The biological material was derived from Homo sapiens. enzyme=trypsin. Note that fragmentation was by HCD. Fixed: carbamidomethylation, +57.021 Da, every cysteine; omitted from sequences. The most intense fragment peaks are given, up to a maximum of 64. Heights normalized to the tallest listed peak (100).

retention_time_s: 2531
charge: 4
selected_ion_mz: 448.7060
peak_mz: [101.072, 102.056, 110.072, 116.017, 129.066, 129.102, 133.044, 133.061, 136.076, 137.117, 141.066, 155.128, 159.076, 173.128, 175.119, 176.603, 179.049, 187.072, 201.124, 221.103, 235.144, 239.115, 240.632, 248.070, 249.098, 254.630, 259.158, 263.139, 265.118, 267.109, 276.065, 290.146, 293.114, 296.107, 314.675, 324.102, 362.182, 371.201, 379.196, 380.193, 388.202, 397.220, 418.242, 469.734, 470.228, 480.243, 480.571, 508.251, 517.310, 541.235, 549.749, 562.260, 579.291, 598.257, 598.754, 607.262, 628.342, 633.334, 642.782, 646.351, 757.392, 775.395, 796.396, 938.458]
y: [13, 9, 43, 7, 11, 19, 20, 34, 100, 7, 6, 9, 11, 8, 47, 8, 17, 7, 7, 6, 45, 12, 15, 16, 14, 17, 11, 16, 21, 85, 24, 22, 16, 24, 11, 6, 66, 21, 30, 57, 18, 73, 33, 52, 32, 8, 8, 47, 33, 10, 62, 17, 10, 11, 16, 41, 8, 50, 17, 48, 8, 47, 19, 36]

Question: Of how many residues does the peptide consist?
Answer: Residue count: 14.

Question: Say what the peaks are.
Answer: [(175.12, "y_1"), (290.15, "y_2"), (418.24, "y_3"), (517.31, "y_4"), (259.16, "y_4 2+"), (646.35, "y_5"), (775.40, "y_6"), (388.20, "y_6 2+"), (938.46, "y_7"), (469.73, "y_7 2+"), (549.75, "y_8 2+"), (607.26, "y_9 2+"), (642.78, "y_10 2+"), (267.11, "b_2"), (380.19, "b_3"), (508.25, "b_4"), (254.63, "b_4 2+"), (579.29, "b_5"), (628.34, "y_5-H2O"), (314.68, "y_5-H2O 2+"), (757.39, "y_6-H2O"), (379.20, "y_6-H2O 2+"), (541.24, "y_8-NH3 2+"), (598.26, "y_9-H2O 2+"), (598.75, "y_9-NH3 2+"), (249.10, "b_2-H2O"), (362.18, "b_3-H2O"), (562.26, "b_5-NH3"), (239.12, "a_2"), (159.08, "internal-AN(+0.98)-CO"), (187.07, "internal-AN(+0.98)"), (248.07, "internal-N(+0.98)C-CO"), (265.12, "internal-YE-CO"), (276.07, "internal-N(+0.98)C"), (293.11, "internal-YE"), (296.11, "internal-CY-CO"), (324.10, "internal-CY"), (101.07, "immonium Q"), (102.06, "immonium E"), (110.07, "immonium H"), (133.04, "immonium C(cam)"), (136.08, "immonium Y")]

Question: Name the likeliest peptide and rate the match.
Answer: {"HELQAN(+0.98)CYEEVKDR": "very high, 99%"}